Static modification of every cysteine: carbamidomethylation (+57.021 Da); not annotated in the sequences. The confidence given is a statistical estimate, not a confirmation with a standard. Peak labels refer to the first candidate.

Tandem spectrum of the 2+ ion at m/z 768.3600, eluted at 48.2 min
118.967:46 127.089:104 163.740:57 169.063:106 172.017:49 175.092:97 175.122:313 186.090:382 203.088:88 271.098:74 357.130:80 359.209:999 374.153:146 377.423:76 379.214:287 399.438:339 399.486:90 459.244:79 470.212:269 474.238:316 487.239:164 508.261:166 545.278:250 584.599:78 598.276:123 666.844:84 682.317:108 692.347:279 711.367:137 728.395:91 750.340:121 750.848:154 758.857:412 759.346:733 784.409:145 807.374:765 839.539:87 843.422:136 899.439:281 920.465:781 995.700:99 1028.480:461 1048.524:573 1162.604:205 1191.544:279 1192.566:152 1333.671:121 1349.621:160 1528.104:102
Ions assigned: y1 +R 175.12 | y3 +PS 359.21 | y4 +D 474.24 | y5 +A 545.28 | y6 +F 692.35 | y7 +D 807.37 | y8 +I 920.47 | y9 +Q 1048.52 | y12^2 +GNL 666.84 | b2 +AM 203.09 | b4 +GN 374.15 | b5 +L 487.24 | b7 +QI 728.40 | b8 +D 843.42 | b4-17 357.13 | b5-17 470.21 | b6-17 598.28 | b7-17 711.37 | a2 175.09 | a5 459.24
Peptide: AMGNLQIDFADPSR as its M+1 isotope
Estimated confidence: 85%
PTMs: none | Calculated mass: 1533.7246 Da | Backbone bonds with an ion: 10 of 13 | Protein match: Guanine nucleotide-binding protein G(i) subunit alpha-2 (GNAI2, P04899) | Observed mass: 1534.705 Da (M+1 peak)

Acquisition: Sample organism: Homo sapiens. The proteins underwent trypsin digestion. Fragmentation by HCD.